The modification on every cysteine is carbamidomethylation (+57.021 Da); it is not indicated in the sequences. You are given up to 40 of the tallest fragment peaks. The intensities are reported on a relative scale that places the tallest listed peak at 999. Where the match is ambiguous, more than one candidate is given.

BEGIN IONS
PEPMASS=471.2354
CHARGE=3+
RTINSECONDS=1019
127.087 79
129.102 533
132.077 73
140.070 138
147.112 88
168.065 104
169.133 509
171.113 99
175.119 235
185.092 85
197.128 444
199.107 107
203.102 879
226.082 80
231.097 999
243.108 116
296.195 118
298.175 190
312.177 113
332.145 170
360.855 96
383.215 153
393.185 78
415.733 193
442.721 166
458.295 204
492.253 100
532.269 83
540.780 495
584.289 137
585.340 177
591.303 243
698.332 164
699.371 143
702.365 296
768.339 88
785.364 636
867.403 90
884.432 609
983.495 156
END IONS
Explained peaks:
  175.12 y1 +R
  312.18 y2 +H
  383.22 y3 +A
  584.29 y5 +NS
  698.33 y6 +N
  785.36 y7 +S
  393.19 y7++
  884.43 y8 +V
  442.72 y8++
  983.50 y9 +V
  492.25 y9++
  540.78 y10++ +P
  360.86 y10+++
  591.30 y11++ +T
  231.10 b2 +TE
  332.15 b3 +T
  768.34 y7-NH3
  867.40 y8-NH3
  532.27 y10-NH3++
  203.10 a2
  169.13 int. PV-CO
  171.11 int. TP-CO
  197.13 int. PV
  199.11 int. TP
  296.20 int. PVV
  298.18 int. TPV
Proposed peptides:
* TETPVVSNNSAHR (very strong)
Modifications: none | Formula: C57H94N20O22 | Share of listed intensity explained: 76% | Backbone bonds with an ion: 10 of 12 | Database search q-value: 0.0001 | Precursor neutral mass: 1410.684 Da

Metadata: The protein sample was treated with trypsin for digestion.